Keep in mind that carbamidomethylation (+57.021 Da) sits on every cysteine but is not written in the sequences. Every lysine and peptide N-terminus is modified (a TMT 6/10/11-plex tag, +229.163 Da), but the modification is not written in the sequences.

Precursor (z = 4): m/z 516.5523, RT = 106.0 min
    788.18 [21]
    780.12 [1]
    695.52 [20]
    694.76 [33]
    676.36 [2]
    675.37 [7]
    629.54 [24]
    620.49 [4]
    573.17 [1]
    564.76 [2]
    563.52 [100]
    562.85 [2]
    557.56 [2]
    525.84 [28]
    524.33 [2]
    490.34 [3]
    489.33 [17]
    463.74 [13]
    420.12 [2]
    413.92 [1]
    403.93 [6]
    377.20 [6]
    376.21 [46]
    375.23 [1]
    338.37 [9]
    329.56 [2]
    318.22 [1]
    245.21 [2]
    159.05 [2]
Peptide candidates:
1) HDHTLIPTIMWLK (90%)
Theoretical neutral mass: 2062.1803 Da; Intensity explained: 89%; Protein's organism: Mus musculus
What each peak is:
    788.18 [21] = b11(2+)
    780.12 [1] = ?
    695.52 [20] = ?
    694.76 [33] = b10(2+)
    676.36 [2] = y3 iso1
    675.37 [7] = y3
    629.54 [24] = b9(2+)
    620.49 [4] = b9-H2O(2+)
    573.17 [1] = ?
    564.76 [2] = ?
    563.52 [100] = b12(3+)
    562.85 [2] = ?
    557.56 [2] = ?
    525.84 [28] = b11(3+)
    524.33 [2] = ?
    490.34 [3] = y2 iso1
    489.33 [17] = y2
    463.74 [13] = b10(3+)
    420.12 [2] = ?
    413.92 [1] = ?
    403.93 [6] = y4(2+)
    377.20 [6] = y1 iso1
    376.21 [46] = y1
    375.23 [1] = ?
    338.37 [9] = y3(2+)
    329.56 [2] = ?
    318.22 [1] = ?
    245.21 [2] = ?
    159.05 [2] = Imm-W

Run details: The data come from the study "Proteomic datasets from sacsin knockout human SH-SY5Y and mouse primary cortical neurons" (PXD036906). The sample originates from Mus musculus. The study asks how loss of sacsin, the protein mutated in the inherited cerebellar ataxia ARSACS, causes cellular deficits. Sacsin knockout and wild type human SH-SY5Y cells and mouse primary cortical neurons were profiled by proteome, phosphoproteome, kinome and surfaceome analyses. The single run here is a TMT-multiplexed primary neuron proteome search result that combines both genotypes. Protease used: trypsin. Frag. method: CID. Fragment m/z values are accurate only to about 0.5.